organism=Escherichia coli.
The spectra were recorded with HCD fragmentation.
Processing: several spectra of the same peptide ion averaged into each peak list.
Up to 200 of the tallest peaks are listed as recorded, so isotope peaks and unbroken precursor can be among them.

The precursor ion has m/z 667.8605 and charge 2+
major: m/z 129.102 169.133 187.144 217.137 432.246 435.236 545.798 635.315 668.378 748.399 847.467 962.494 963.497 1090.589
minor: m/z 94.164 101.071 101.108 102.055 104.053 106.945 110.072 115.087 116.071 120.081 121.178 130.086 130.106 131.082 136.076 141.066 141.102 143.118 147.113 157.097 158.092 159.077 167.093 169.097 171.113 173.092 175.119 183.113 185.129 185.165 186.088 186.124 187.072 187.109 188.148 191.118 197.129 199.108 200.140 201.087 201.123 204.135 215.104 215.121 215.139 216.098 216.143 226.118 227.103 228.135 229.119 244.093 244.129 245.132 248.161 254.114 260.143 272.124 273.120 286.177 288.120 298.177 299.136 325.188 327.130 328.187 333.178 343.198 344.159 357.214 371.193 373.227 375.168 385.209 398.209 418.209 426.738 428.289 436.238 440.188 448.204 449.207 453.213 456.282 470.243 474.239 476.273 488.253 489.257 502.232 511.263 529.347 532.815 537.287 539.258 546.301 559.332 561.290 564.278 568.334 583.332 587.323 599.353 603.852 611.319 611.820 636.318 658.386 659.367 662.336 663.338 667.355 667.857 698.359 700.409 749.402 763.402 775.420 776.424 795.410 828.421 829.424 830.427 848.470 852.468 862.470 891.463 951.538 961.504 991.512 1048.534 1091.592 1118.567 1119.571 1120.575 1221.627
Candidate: LMKDVIAEPYR (confident)
Monoisotopic mass: 1333.7064 Da; Bond coverage: 9 of 10; Protein match: Homoserine kinase (thrB, P00547); Protein positions: 225-235; Organism: Escherichia coli; Order not fixed by the main ion series: P9-Y10
Peak identities: y_1 (175.119), y_3 (435.236), y_4 (564.278), y_5 (635.315), y_6 (748.399), y_7 (847.467), y_8 (962.494), y_9 (1090.589), y_9++ (545.798), y_10 (1221.627), y_10++ (611.319), b_3 (373.227), b_4 (488.253), b_5 (587.323), b_6 (700.409), y_1-NH3 (158.092), y_3-NH3 (418.209), y_9-NH3++ (537.287), b_4-H2O (470.243), a_2 (217.137), a_5 (559.332), p++ (667.857), internal-AE-CO (173.092), internal-IA (185.129), internal-DV-CO (187.109), internal-EP-CO (199.108), internal-AE (201.087), internal-DV (215.104), internal-EP (227.103), internal-KD (244.129), internal-MK (260.143), internal-DVI (328.187), internal-KDV (343.198), internal-MKD (375.168), internal-KDVI (456.282), internal-MKDV (474.239), immonium K (101.108), immonium E (102.055), immonium M (104.053), immonium Y (136.076), y_3 iso1 (436.238), b_4 iso1 (489.257), y_9++ iso1 (546.301), y_10++ iso1 (611.820), y_5 iso1 (636.318), y_6 iso1 (749.402), y_7 iso1 (848.470), y_8 iso1 (963.497), y_9 iso1 (1091.592)